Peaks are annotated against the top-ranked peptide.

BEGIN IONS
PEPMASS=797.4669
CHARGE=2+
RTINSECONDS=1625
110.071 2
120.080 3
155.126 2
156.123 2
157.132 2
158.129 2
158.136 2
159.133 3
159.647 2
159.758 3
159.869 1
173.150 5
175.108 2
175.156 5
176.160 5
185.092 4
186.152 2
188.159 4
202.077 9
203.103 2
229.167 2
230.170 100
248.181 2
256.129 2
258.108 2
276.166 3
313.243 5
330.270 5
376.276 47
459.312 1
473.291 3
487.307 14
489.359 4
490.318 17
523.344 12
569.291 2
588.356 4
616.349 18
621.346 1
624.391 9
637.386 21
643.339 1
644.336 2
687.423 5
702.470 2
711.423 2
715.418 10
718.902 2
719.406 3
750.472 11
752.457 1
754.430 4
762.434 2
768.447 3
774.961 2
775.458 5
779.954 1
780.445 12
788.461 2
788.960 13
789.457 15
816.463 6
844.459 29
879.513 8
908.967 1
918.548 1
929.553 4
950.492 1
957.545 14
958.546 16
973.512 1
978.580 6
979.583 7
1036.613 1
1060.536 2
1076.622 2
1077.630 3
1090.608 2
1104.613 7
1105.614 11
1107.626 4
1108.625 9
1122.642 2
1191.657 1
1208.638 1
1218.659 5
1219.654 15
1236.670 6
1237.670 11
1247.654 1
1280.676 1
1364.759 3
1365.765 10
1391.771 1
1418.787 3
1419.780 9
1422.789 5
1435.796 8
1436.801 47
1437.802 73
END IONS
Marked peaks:
imm. F	120.080
tag ion	230.170
a1	330.270
y1	376.276
a2	459.312
y2-NH3	473.291
b2	487.307
y2	490.318
a3	588.356
b3	616.349
y3	637.386
a4	687.423
b4	715.418
y4	750.472
precursor-H2O^2	788.461
precursor-NH3^2	788.960
precursor-NH3^2 M+1	789.457
a5	816.463
b5	844.459
y5	879.513
a6	929.553
b6	957.545
b6 M+1	958.546
y6	978.580
a7	1076.622
a7 M+1	1077.630
y7-NH3	1090.608
b7	1104.613
y7	1107.626
b8	1218.659
y8	1236.670
First choice: K[+229.1629]EEVEIFNK[+229.1629] [good]
Chemical formula: C67[13C]8H122N14[15N]2O21; Precursor mass error: +0.8 ppm; Backbone bonds with an ion: 8 of 8; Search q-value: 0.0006

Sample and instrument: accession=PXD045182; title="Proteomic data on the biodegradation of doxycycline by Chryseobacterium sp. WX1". The sample material stems from Chryseobacterium sp. P567. Experimental condition: strain: WX1; material: cells; time: 24 h; medium: doxycycline degradation medium. Digestion: trypsin. Instrument: Orbitrap Exploris 480 (fragmentation by HCD).